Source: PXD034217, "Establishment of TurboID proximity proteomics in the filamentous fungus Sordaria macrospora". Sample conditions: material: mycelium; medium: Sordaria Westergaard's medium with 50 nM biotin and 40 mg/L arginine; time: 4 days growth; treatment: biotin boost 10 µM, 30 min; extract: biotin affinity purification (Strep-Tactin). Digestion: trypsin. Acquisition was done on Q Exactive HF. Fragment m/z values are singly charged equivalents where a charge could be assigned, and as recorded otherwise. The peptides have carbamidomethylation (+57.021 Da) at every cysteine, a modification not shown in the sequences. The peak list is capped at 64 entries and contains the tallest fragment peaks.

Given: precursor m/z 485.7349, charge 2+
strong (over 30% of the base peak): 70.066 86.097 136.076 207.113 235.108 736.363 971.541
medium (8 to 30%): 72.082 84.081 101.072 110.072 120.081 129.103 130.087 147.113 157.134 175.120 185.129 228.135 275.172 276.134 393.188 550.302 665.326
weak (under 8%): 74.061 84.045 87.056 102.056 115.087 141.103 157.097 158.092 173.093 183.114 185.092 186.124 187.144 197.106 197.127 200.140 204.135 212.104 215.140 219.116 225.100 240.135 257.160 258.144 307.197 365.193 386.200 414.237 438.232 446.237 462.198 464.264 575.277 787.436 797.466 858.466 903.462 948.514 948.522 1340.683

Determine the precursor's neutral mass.
First m/z − 1.00728, then × 2: 969.455 Da.

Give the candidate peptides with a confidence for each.
- AYADFQAGK [near certain]

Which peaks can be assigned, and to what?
{"207.113": "a2", "136.076": "imm(Y)", "736.363": "y7", "235.108": "b2", "275.172": "y3", "129.103": "y1-H2O", "550.302": "y5", "147.113": "y1", "665.326": "y6", "84.081": "imm(K-NH3)", "120.081": "imm(F)", "130.087": "y1-NH3", "101.072": "imm(Q)", "276.134": "internal-FQ", "84.045": "imm(Q-NH3)", "204.135": "y2", "258.144": "y3-NH3", "386.200": "y4-NH3", "257.160": "y3-H2O", "462.198": "internal-ADFQ", "186.124": "y2-H2O"}